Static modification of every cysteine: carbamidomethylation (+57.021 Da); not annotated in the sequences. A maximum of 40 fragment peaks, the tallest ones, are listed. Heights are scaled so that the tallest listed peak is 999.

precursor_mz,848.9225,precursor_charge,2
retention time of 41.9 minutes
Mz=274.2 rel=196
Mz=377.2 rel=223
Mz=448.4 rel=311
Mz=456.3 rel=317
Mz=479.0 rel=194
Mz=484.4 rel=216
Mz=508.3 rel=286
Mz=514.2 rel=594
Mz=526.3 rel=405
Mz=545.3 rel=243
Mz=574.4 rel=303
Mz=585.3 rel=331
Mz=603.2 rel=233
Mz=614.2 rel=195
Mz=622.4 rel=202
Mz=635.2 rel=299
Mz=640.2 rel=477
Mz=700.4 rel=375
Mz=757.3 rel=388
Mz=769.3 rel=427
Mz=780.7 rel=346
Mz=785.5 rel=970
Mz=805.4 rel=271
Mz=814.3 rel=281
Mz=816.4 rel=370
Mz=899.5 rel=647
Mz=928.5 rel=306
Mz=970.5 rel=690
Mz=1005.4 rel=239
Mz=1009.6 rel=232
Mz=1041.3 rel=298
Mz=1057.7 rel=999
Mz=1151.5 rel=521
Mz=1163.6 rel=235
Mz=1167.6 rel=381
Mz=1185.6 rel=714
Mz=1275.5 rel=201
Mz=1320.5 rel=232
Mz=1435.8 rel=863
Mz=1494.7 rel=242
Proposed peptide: ALAQQQSALNSAHDDK
Est. probability: 0.99
Modified residues: none; Matched intensity: 45%; Cleavages seen: 9 of 15; Source protein: ATP synthase, Delta/Epsilon chain, beta-sandwich domain family protein (CGC20_6030, A0A3S5H7P0); Organism: Leishmania donovani; Order not fixed by the main ion series: A1-L2, A3-Q5, L9-S11, D15-K16
Labelled peaks:
377.2: y(3) +DDK
514.2: y(4) +H
585.3: y(5) +A
899.5: y(8) +LNS
970.5: y(9) +A
1057.7: y(10) +S
1185.6: y(11) +Q
757.3: y(14)^2 +AQQ
640.2: b(6)
1320.5: b(13)
1435.8: b(14) +D
1494.7: y(14)-H2O
622.4: b(6)-H2O
484.4: a(5)

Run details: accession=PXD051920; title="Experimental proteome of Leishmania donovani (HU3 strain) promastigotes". Source organism: Leishmania donovani. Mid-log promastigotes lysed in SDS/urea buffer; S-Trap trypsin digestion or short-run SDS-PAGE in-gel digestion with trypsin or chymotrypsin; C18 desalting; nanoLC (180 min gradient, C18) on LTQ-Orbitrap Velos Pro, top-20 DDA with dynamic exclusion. Conditions of this sample: strain: HU3; material: promastigote cells; time: mid-logarithmic growth phase; medium: RPMI with 10% fetal bovine serum and hemin. The sample was digested using trypsin. These spectra were measured on LTQ Orbitrap Velos. Fragment tolerance: 0.5 m/z.